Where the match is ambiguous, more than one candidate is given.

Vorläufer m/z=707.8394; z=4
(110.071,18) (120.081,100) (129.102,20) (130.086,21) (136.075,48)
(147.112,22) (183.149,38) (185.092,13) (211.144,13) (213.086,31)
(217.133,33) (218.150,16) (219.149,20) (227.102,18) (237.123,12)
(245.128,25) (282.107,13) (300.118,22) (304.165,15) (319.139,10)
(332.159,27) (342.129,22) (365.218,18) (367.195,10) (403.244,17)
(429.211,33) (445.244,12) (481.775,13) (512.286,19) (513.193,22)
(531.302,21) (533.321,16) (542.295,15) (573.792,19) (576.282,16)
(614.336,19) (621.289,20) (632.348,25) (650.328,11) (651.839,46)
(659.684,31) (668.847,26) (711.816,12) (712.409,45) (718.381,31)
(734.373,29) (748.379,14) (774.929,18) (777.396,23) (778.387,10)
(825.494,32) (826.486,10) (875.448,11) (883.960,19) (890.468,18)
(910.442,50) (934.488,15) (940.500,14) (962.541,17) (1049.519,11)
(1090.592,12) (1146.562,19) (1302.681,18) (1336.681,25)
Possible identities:
1. RVFQTYDPEDNGFIPDSLLEDVMK	fairly high, 90%
PTMs: none
Elemental formula: C126H190N30O42S
Calculated monoisotopic mass: 2827.3375 Da
Error: -3.2 ppm
Explained intensity: 41%
Bonds covered: 11 of 23
Protein's organism: Homo sapiens
Measured neutral mass: 2827.328 Da
Ions assigned: y1 (147.112) | y5 (621.289) | y6 (734.373) | y8 (934.488) | y9 (1049.519) | y10 (1146.562) | y10^2+ (573.792) | b3 (403.244) | b4 (531.302) | b5 (632.348) | b7 (910.442) | b12^2+ (711.816) | y1-H2O (129.102) | y1-NH3 (130.086) | b2-NH3^2+ (120.081) | b5-H2O (614.336) | b6-H2O (777.396) | b6-NH3 (778.387) | int PDS-H2O (282.107) | int PDS (300.118) | int NGF (319.139) | int DPE (342.129) | int PEDNG (513.193) | immonium Y (136.075)

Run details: The sample under study is from Homo sapiens. Digest: trypsin. Spectra were acquired by HCD fragmentation.